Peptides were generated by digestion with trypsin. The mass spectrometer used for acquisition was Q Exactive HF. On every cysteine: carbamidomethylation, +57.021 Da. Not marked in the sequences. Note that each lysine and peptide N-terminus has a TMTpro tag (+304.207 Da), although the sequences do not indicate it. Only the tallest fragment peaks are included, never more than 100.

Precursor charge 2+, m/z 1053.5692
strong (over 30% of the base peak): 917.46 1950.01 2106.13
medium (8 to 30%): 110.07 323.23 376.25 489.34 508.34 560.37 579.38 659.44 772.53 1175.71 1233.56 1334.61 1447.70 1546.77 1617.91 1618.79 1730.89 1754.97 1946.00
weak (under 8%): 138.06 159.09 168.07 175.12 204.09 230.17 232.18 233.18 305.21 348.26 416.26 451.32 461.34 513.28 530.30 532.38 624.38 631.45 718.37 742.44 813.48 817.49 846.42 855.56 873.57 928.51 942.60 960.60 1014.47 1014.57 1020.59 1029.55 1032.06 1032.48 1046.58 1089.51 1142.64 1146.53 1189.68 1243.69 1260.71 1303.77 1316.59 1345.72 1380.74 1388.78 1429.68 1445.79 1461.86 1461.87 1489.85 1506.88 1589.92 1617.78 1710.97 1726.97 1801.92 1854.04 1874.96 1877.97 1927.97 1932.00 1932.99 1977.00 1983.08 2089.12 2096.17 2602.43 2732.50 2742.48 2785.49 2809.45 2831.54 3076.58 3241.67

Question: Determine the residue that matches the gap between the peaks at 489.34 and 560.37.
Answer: For a gap of 71.03, the match is alanine (A), with residue mass 71.04.

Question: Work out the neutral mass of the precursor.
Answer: Take the m/z, subtract 1.00728, multiply what remains by 2, and you get 2105.124 Da.

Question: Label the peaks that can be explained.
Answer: 175.12: y1; 305.21: whole tag; 348.26: a1; 376.25: b1; 416.26: y4; 461.34: a2; 489.34: b2; 513.28: y5-NH3; 530.30: y5; 532.38: a3; 560.37: b3; 631.45: a4; 659.44: b4; 718.37: y7; 772.53: b5; 846.42: y8; 855.56: b6-H2O; 873.57: b6; 917.46: y9; 942.60: b7-H2O; 960.60: b7; 1014.47: y10-H2O; 1032.48: y10; 1089.51: y11; 1146.53: y12; 1189.68: b10; 1233.56: y13; 1260.71: b11; 1316.59: y14-H2O; 1334.61: y14; 1388.78: b12; 1429.68: y15-H2O; 1445.79: b13; 1447.70: y15; 1546.77: y16; 1730.89: y18; 2106.13: p

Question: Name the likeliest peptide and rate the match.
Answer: AIAVLTSGGDAQGMNAAVR, probability 99%

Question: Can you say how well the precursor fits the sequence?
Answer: Against the calculated m/z of 1053.5685, the error is +0.7 ppm.

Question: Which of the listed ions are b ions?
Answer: b1, b2, b3, b4, b5, b6, b7, b10, b11, b12 and b13.

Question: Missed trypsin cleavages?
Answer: There are none.

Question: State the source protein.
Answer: ATP-dependent 6-phosphofructokinase (Pfkm, A0A0G2KBC7), residues 88 to 106.